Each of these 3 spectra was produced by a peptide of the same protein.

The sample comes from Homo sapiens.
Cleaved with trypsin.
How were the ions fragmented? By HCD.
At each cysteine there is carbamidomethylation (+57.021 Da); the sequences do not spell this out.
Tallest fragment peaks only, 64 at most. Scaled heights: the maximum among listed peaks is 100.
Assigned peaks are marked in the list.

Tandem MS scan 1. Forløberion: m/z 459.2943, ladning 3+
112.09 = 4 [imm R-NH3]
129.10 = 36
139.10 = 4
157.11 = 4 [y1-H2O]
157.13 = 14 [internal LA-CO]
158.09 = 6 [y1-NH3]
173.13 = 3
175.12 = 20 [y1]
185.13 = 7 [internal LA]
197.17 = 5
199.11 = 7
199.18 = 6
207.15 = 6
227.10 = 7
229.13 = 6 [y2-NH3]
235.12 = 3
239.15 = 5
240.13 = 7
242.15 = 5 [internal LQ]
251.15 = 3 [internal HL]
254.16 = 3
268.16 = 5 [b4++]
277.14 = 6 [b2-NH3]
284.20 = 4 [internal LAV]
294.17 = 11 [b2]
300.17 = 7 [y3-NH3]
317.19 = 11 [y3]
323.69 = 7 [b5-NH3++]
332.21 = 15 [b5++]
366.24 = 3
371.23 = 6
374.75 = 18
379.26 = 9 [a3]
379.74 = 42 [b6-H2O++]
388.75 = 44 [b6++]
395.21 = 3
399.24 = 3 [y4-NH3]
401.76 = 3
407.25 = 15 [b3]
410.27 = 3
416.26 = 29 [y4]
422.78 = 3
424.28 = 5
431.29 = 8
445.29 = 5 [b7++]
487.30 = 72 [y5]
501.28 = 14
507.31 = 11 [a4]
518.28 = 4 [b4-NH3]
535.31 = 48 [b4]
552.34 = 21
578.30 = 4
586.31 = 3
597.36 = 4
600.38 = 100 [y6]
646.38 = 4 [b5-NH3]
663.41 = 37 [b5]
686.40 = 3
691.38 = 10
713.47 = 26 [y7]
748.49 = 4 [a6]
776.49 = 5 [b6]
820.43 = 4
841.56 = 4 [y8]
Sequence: RHLQKILAVAAR (prob. 99%)

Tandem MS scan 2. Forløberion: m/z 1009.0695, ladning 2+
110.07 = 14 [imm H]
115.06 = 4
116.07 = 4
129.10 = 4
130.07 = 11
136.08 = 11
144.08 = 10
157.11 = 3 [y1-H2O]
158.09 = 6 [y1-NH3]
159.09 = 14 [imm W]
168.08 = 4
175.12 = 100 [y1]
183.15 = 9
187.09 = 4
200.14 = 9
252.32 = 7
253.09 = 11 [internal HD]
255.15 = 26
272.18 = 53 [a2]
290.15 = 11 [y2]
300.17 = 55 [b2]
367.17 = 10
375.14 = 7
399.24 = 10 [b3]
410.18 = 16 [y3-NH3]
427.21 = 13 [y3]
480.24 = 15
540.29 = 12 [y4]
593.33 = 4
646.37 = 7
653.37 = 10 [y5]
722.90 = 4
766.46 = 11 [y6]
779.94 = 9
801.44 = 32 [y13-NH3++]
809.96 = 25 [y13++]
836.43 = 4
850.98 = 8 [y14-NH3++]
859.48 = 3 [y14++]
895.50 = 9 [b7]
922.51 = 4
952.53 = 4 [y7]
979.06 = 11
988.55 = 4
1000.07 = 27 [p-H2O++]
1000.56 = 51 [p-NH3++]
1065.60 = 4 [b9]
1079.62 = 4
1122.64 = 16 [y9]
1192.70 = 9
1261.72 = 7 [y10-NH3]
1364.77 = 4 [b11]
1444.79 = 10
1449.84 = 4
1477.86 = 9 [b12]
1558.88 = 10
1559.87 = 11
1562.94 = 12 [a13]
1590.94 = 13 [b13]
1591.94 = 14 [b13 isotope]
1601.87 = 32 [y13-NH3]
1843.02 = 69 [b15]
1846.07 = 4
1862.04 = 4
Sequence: WLVPGWRLGWILIHDR (prob. 99%)

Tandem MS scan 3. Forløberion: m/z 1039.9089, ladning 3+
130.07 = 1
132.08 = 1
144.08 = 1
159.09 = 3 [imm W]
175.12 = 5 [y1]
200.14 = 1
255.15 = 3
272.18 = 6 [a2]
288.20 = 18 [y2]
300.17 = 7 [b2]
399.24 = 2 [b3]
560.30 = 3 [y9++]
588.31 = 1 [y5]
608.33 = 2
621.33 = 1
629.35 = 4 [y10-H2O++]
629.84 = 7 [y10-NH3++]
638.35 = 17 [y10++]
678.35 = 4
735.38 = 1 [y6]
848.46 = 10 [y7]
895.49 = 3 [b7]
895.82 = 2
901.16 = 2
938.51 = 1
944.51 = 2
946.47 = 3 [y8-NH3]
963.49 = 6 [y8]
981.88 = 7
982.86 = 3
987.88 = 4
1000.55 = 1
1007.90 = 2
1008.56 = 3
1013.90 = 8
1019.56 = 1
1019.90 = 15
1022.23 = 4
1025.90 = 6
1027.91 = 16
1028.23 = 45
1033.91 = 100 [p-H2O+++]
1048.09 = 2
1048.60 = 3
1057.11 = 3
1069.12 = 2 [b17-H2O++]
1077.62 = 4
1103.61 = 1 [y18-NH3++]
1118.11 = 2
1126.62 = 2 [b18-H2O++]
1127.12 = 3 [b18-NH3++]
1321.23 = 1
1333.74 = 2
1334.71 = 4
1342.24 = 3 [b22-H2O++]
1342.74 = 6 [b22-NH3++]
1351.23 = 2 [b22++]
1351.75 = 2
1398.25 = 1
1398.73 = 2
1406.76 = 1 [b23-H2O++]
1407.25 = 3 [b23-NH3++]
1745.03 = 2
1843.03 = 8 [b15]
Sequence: WLVPGWRLGWILIHDRRDIFGNEIR (prob. 99%)

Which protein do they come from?
Tyrosine aminotransferase (TAT, P17735).

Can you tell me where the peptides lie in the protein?
RHLQKILAVAAR (228-239), WLVPGWRLGWILIHDR (282-297), WLVPGWRLGWILIHDRRDIFGNEIR (282-306).

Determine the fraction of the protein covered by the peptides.
37 of 454 amino acid residues (8%).